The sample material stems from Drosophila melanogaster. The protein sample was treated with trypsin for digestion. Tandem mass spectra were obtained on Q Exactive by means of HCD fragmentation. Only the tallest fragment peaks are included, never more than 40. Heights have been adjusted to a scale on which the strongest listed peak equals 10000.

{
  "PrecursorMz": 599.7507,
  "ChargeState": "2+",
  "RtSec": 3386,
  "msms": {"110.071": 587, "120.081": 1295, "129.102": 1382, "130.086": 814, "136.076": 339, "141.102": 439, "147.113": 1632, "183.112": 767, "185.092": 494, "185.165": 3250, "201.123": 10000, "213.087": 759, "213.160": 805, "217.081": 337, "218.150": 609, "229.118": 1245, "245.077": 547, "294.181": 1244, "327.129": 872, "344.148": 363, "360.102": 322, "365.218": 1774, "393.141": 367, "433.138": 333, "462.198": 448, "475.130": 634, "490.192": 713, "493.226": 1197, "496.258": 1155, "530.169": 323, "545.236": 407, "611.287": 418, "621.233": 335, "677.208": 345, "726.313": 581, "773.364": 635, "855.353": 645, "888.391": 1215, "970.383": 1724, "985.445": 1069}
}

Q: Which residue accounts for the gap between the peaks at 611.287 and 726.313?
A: The gap equals 115.026 and corresponds to aspartate (D), which has a residue mass of 115.027.

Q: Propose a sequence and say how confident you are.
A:
#1 DLDEDDMAFK	99%

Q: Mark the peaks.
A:
  120.081 imm F
  129.102 y1-H2O
  130.086 y1-NH3
  147.113 y1
  201.123 a2
  217.081 internal DE-CO
  229.118 b2
  245.077 internal DE
  294.181 y2
  344.148 b3
  360.102 internal DED
  365.218 y3
  433.138 internal DDMA
  475.130 internal DEDD
  496.258 y4
  611.287 y5
  726.313 y6
  855.353 y7
  970.383 y8

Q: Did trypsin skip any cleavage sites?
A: The peptide contains none.

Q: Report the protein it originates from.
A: Translation machinery-associated protein 7 homolog (CG13364, Q9XZS3), residues 21 to 30; it is shared, with other genes numbering 1.